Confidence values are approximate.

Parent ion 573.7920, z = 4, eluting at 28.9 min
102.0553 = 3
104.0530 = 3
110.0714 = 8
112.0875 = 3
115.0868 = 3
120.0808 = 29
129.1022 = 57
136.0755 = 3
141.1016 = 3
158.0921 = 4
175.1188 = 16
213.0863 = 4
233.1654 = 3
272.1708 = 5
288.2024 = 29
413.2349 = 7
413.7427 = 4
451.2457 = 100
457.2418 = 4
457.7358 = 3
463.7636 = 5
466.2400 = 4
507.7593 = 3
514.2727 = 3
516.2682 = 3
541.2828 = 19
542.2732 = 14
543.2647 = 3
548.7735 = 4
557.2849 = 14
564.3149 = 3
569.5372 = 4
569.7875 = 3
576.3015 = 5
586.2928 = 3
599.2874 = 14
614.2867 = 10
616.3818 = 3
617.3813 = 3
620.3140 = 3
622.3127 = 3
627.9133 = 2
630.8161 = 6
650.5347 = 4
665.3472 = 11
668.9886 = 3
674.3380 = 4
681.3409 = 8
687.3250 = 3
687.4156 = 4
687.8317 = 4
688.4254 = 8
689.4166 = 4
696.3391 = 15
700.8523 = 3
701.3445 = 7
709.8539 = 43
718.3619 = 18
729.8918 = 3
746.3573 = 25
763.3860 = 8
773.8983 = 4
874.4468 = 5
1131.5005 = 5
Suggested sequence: RQQEGFKGTFPDAREQEIR
Confidence in the match: very high
Explained intensity: 66%
Bond coverage: 11 of 18
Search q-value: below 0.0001
Protein's organism: Homo sapiens
Measured neutral mass: 2291.139 Da
Stretches of unproven order: R1-E4, P11-D12, A13-R14, E15-E17
Ions assigned: y7²⁺ at 451.2457 | y12²⁺ at 709.8539 | y2 at 288.2024 | immonium F at 120.0808 | b6 at 746.3573 | a6 at 718.3619 | y1 at 175.1188 | b12²⁺ at 696.3391 | b5 at 599.2874 | b4 at 542.2732 | y9²⁺ at 557.2849 | y11²⁺ at 681.3409 | y12-NH3²⁺ at 701.3445 | y10²⁺ at 630.8161 | b7 at 874.4468 | b8²⁺ at 466.2400 | y5 at 674.3380 | b12-NH3²⁺ at 687.8317 | y9-NH3²⁺ at 548.7735 | y13²⁺ at 773.8983 | y1-NH3 at 158.0921 | p-NH3⁴⁺ at 569.5372 | internal PD at 213.0863 | b12-H2O²⁺ at 687.3250 | b9-H2O²⁺ at 507.7593 | a4 at 514.2727 | y12-H2O²⁺ at 700.8523 | y13³⁺ at 516.2682 | b17³⁺ at 668.9886 | immonium R-NH3 at 112.0875 | y10-NH3²⁺ at 622.3127 | p-NH3⁴⁺ isotope at 569.7875 | immonium E at 102.0553

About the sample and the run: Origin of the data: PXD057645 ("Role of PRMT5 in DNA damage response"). The sample derives from Homo sapiens. Proteolysis: trypsin. Instrument: Orbitrap Exploris 240, HCD.